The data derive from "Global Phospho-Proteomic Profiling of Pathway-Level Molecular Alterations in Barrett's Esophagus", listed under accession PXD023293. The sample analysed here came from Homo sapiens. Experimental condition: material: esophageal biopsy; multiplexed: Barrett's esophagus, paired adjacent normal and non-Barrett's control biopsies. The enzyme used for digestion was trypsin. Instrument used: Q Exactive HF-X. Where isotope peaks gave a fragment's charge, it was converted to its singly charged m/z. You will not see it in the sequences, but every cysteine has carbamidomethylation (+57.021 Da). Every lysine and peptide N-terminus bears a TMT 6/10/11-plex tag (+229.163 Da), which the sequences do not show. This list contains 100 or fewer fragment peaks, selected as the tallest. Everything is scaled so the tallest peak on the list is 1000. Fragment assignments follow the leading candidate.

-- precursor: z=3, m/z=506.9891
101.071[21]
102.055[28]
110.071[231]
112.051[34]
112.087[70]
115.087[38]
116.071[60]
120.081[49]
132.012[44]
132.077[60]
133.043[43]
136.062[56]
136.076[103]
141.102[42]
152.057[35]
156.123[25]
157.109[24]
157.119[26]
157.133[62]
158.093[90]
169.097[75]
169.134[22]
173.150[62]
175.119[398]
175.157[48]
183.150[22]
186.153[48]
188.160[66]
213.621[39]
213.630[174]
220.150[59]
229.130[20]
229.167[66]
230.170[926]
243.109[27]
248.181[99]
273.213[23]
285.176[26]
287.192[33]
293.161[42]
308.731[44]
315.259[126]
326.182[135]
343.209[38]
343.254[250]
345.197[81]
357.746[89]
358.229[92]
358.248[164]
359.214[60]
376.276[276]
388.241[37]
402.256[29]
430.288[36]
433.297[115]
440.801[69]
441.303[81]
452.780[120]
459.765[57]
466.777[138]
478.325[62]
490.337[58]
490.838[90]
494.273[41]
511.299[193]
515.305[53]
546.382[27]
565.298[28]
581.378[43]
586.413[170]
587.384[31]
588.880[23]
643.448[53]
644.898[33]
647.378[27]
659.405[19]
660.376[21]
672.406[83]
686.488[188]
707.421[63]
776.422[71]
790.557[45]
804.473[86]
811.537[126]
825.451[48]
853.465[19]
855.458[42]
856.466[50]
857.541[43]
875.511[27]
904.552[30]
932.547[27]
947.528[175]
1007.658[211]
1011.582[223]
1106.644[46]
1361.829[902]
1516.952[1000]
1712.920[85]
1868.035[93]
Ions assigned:
175.119 → y(1)
343.209 → y(3)
511.299 → y(5)
707.421 → y(7)
804.473 → y(8)
875.511 → y(9)
287.192 → b(1)
358.248 → b(3)++
588.880 → b(8)++
157.109 → y(1)-H2O
158.093 → y(1)-NH3
229.130 → y(2)-NH3
326.182 → y(3)-NH3
494.273 → y(5)-NH3
112.087 → imm. R-NH3
230.170 → tag ion
Assignment: GKAPPVPAPAR (0.90)
Molecular formula: C64[13C]8H121N17[15N]2O16
Calculated mass: 1517.9448 Da
Mass error: +0.5 ppm
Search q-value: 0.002
Protein match: Coiled-coil and C2 domain-containing protein 1A (CC2D1A, Q6P1N0)
Observed mass: 1517.945 Da
Residues the ladder does not order: P5-V6, P7-A8, P9-A10